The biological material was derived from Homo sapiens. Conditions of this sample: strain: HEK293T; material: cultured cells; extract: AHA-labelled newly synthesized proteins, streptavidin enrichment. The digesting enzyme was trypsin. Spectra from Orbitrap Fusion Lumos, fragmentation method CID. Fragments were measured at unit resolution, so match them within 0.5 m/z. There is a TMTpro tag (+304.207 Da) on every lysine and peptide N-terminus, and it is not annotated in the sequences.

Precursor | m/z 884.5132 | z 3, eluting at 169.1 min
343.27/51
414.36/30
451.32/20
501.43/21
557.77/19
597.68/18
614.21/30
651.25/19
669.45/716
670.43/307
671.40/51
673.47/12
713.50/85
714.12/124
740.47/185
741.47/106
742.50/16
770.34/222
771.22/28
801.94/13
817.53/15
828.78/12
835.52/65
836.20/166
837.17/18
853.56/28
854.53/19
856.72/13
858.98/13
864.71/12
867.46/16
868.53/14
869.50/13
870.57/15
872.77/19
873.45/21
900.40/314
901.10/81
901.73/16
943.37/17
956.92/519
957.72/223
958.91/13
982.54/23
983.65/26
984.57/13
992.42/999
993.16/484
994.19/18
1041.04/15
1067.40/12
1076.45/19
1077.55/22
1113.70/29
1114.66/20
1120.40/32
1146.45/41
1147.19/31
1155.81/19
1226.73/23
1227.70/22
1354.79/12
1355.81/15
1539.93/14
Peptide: ALLAGQAALLQALMELAPASAPAR, probability 99%
Theoretical neutral mass: 2650.5165 Da | Mass error: +0.5 ppm | Bonds covered: 8 of 23 | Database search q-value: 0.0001 | Protein: Protein HGH1 homolog (HGH1, Q9BTY7) | Protein positions: 56-79 | Taxon: Homo sapiens | Order not fixed by the main ion series: A1-A12, L13-M14, P18-A19, P22-R24
Annotation:
343.27  y3
414.36  y4
501.43  y5
669.45  y7
670.43  y7 iso1
713.50  y14 2+ or b12 2+
740.47  y8
741.47  y8 iso1
770.34  b13 2+ or y15 2+
853.56  y9
854.53  y9 iso1
900.40  b15 2+
956.92  b16 2+
982.54  y10
992.42  b17 2+
1146.45  b21-H2O 2+
1226.73  y12
1227.70  y12 iso1